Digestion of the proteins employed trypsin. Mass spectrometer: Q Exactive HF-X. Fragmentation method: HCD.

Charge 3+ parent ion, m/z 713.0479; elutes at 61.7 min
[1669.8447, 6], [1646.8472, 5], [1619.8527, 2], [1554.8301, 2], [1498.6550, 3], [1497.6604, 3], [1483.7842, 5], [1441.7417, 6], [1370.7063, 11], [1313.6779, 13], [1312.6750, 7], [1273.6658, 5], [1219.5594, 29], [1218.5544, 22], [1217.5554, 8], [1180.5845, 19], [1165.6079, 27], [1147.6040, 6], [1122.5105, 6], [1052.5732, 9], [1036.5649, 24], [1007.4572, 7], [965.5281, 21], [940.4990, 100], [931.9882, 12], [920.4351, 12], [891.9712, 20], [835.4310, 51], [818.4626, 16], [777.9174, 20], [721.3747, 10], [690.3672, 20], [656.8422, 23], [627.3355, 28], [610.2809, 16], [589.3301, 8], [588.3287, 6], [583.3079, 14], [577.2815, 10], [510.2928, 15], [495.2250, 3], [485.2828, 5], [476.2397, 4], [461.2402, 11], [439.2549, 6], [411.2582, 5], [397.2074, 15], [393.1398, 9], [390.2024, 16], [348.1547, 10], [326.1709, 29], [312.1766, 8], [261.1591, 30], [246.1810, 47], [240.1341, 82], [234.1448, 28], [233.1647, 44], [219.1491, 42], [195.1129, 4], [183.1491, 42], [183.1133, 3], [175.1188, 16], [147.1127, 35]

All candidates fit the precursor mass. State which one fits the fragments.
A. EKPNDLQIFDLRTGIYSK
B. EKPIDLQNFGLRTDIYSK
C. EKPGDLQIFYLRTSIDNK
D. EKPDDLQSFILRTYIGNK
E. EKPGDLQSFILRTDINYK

Which one? B, EKPIDLQNFGLRTDIYSK. Compare the matched b and y ions: 8 for A, 15 for B, 4 for C, 4 for D and 3 for E.

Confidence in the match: confident
Peaks accounted for: y1 at 147.1127, y2 at 234.1448, y3 at 397.2074, y4 at 510.2928, y9 at 1052.5732, y11 at 1313.6779, y12 at 1441.7417, y12++ at 721.3747, y13 at 1554.8301, y13++ at 777.9174, y14 at 1669.8447, y14++ at 835.4310, y15++ at 891.9712, y16++ at 940.4990, y16+++ at 627.3355, b5 at 583.3079, y16-NH3++ at 931.9882, b2-H2O at 240.1341, b8-NH3++ at 461.2402, internal PID at 326.1709, internal PIDL at 439.2549
Probably mixed in: IFEAFKLTDDVK [z=2] - y2 at 246.1810, b2 at 261.1591, b3 at 390.2024, y5 at 577.2815, y6 at 690.3672, y7 at 818.4626, y8 at 965.5281, y9 at 1036.5649, y10 at 1165.6079, b10 at 1180.5845, y11 at 1312.6750